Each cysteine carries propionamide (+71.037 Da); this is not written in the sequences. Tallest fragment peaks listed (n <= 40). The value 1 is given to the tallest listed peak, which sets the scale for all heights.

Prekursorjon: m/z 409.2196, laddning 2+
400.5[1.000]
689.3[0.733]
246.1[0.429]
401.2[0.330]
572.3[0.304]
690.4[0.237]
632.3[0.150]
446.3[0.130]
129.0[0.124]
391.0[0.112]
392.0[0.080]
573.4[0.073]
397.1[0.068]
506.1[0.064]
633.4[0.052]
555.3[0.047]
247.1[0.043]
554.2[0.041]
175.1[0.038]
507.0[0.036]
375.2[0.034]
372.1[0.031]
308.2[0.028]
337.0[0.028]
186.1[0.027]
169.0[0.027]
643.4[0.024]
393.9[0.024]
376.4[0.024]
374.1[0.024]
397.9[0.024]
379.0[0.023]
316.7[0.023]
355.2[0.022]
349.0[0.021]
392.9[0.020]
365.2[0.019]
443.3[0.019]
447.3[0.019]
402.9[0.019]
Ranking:
- KGWAEAR (confident)
Molecular formula: C36H56N12O10
Calculated mass: 816.4242 Da
Explained intensity: 76%
Bond coverage: 6 of 6
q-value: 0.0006
Stretches of unproven order: none
Fragment matches: 400.5 p-H2O^2; 689.3 y6; 246.1 y2; 572.3 b5; 690.4 y6 iso1; 632.3 y5; 446.3 y4; 573.4 b5 iso1; 633.4 y5 iso1; 555.3 b5-NH3; 554.2 b5-H2O; 175.1 y1; 375.2 y3; 372.1 b3; 186.1 b2; 169.0 b2-NH3; 643.4 b6; 316.7 y5^2; 355.2 b3-NH3; 443.3 b4; 447.3 y4 iso1

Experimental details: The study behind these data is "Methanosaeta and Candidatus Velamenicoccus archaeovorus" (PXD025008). Protease: trypsin. The peptide ions were fragmented by CID; the mass spectrometer was LTQ Orbitrap Velos. The fragment scans are low resolution (about ±0.5 m/z).